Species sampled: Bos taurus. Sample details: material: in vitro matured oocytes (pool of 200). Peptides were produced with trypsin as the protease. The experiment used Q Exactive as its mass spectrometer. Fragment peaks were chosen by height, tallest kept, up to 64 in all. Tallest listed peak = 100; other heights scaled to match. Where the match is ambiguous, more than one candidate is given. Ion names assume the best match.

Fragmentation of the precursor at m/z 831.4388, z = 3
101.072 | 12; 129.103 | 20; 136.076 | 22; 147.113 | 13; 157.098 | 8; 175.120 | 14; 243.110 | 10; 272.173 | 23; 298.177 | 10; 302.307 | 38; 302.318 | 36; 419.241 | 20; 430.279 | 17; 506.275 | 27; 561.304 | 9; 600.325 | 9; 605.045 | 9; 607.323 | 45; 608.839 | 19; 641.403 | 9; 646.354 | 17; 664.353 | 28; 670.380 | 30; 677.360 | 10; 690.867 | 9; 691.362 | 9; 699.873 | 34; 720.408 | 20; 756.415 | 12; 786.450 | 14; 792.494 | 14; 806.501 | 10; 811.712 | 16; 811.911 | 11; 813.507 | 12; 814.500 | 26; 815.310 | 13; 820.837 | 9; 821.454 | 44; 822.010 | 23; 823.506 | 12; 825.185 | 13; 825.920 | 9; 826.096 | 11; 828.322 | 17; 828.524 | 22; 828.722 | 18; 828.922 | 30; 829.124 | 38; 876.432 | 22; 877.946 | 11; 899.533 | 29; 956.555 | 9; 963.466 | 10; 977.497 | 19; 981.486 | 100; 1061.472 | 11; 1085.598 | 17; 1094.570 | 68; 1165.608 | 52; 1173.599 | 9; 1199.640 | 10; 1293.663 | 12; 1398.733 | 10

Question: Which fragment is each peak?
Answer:
* 101.072 = imm(Q)
* 175.120 = y1
* 243.110 = int(NQ)
* 272.173 = y2
* 419.241 = y3
* 506.275 = y4
* 600.325 = b11^2
* 607.323 = y5
* 664.353 = b12^2
* 690.867 = b13-18^2
* 691.362 = b13-17^2
* 699.873 = b13^2
* 720.408 = y6
* 756.415 = b14^2
* 786.450 = b7
* 821.454 = y7
* 877.946 = b16-18^2
* 899.533 = b8
* 956.555 = b9
* 963.466 = y8-18
* 981.486 = y8
* 1085.598 = b10
* 1094.570 = y9
* 1165.608 = y10
* 1199.640 = b11
* 1293.663 = y11
* 1398.733 = b13

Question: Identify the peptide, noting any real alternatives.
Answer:
  RKEATSLLGENQALC[Carbamidomethyl]TITSFPR | 99%

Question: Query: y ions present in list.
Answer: y1, y2, y3, y4, y5, y6, y7, y8, y9, y10 and y11.

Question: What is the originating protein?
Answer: Glutamate--cysteine ligase (GCLC, Q32S38), residues 128 to 149.

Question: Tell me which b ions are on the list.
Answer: b7, b8, b9, b10, b11, b12, b13 and b14.

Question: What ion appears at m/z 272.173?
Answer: At m/z 272.173: y2, corresponding to the last 2 residues (PR), charge 1+.